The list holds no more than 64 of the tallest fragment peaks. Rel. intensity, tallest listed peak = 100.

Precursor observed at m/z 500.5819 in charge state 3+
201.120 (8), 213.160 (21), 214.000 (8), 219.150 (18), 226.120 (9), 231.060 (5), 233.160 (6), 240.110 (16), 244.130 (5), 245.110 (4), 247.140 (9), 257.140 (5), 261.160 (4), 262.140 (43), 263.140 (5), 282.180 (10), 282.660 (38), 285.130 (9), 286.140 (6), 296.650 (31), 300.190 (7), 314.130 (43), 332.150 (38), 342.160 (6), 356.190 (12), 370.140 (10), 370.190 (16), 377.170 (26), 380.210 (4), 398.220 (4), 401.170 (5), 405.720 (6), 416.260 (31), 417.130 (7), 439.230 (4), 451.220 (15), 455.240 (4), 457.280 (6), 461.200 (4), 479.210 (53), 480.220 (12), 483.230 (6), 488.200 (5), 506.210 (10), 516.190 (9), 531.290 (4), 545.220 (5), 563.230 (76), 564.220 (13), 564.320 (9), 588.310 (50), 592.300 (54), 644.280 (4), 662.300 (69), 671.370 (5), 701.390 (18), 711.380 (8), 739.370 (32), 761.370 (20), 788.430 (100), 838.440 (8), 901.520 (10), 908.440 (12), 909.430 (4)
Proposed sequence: HGHFLFVVGEDDK (99%)
Mods: none
Monoisotopic mass: 1498.7205 Da
Mass error: +2.3 ppm
Intensity explained: 56%
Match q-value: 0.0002
Measured neutral mass: 1498.724 Da
Order not shown by the fragments: H1-H3, D12-K13
Peak labels:
231.060 DD internal
240.110 b4^2+
244.130 y2-H2O
245.110 y2-NH3
261.160 FL internal
262.140 y2
286.140 VGE internal
296.650 b5^2+
314.130 b3-H2O
332.150 b3
370.190 b6^2+
377.170 y3
398.220 HFL internal
401.170 VGED internal
451.220 a4
455.240 GHFL internal
461.200 b4-H2O
479.210 b4
488.200 y4-H2O
506.210 y4
545.220 y5-H2O
563.230 y5
592.300 b5
644.280 y6-H2O
662.300 y6
739.370 b6
761.370 y7
838.440 b7
908.440 y8

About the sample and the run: Material from Rattus norvegicus was analysed. Protease: trypsin. The instrument was Q Exactive HF-X.